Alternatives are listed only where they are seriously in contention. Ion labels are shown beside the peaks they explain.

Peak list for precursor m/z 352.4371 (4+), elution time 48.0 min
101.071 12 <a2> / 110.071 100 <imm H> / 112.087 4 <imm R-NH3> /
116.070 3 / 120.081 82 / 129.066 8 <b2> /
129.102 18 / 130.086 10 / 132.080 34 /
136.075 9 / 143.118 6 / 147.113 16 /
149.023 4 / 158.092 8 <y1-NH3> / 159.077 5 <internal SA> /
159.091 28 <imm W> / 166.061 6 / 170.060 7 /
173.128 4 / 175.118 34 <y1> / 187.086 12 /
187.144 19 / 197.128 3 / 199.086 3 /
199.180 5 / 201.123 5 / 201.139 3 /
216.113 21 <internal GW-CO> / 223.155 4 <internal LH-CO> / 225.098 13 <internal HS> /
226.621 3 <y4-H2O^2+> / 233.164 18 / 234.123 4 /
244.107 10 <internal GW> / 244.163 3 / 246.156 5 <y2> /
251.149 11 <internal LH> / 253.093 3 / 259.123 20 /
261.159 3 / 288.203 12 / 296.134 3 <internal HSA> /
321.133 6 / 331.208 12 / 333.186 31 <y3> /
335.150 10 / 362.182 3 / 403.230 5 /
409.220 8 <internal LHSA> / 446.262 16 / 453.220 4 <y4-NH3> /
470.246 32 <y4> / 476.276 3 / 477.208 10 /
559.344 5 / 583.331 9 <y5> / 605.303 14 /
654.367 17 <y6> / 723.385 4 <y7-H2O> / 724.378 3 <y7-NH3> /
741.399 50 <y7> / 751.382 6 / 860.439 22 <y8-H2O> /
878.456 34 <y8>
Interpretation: AGWTLHSALHSAR
Assignment confidence: secure
Calculated mass: 1405.7215 Da
Precursor error: -1.6 ppm
Bonds covered: 9 of 12
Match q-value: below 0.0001
Precursor neutral mass: 1405.719 Da
Order not shown by the fragments: A1-G2, W3-L5

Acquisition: Organism of origin: Schistosoma mansoni. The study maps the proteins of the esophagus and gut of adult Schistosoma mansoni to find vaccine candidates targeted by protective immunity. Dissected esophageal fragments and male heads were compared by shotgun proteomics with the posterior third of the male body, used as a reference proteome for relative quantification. Sample details: material: male head; time: adult, 45 days after mouse infection; sex: male. Proteins were digested with trypsin.